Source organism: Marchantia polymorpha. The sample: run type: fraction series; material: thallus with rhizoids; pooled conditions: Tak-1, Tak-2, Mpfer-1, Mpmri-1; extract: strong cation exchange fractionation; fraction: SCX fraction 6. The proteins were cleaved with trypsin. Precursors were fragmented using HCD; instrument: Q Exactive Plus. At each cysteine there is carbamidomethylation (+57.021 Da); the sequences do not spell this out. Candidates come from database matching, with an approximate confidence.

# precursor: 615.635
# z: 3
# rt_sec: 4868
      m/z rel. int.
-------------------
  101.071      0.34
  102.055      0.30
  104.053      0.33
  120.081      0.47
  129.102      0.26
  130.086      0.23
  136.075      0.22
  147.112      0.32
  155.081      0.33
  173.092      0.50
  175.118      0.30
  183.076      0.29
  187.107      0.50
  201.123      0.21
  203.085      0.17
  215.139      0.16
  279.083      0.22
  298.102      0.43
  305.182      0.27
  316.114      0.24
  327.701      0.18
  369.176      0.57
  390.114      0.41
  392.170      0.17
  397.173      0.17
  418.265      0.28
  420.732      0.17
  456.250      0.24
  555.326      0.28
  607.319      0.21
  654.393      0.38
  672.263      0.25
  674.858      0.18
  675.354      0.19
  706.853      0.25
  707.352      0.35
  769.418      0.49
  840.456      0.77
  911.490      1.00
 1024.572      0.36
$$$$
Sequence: EADVQM(ox)MLAADVHLGTK
ID confidence: strong
Could also be: EADVQMM(ox)LAADVHLGTK (very weak)
These differ only in where the modification sits.
PTMs: oxidation on M6
Molecular formula: C77H129N21O27S2
Theoretical neutral mass: 1843.8808 Da
Cleavages seen: 10 of 16
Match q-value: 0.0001
Protein's organism: Marchantia polymorpha
Neutral mass: 1843.883 Da
Peak labels (first sequence): 147.112 y1; 305.182 y3; 418.265 y4; 555.326 y5; 654.393 y6; 327.701 y6^2; 769.418 y7; 840.456 y8; 420.732 y8^2; 911.490 y9; 456.250 y9^2; 1024.572 y10; 316.114 b3; 129.102 y1-H2O; 130.086 y1-NH3; 201.123 y4-NH3^2; 706.853 y13-H2O^2; 707.352 y13-NH3^2; 183.076 b2-H2O; 298.102 b3-H2O; 397.173 b4-H2O; 672.263 b6-H2O; 102.055 a1; 173.092 a2; 279.083 internal M(ox)M; 101.071 imm(Q); 104.053 imm(M)